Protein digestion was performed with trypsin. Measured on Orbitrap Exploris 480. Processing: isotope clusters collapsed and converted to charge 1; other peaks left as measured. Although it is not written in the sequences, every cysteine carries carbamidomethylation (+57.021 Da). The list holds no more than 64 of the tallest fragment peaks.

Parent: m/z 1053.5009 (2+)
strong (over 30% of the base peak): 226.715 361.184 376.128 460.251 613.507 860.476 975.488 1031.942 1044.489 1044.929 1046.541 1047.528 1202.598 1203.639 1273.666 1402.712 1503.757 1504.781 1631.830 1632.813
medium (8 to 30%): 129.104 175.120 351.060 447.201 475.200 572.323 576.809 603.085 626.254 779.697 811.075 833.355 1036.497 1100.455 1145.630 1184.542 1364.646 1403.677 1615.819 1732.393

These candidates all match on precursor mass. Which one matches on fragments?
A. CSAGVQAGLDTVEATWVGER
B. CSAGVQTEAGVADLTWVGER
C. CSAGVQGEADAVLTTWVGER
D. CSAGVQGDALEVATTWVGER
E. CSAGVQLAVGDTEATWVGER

B. Looking at matched b and y ions, we get 8 for A, 14 for B, 7 for C, 7 for D and 7 for E.

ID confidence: near certain
Annotated peaks:
y1: 175.120
y3: 361.184
y4: 460.251
y7: 860.476
y8: 975.488
y9: 1046.541
y11: 1202.598
y12: 1273.666
y13: 1402.712
y14: 1503.757
y15: 1631.830
b4: 376.128
b5: 475.200
b8: 833.355
p-H2O^2: 1044.489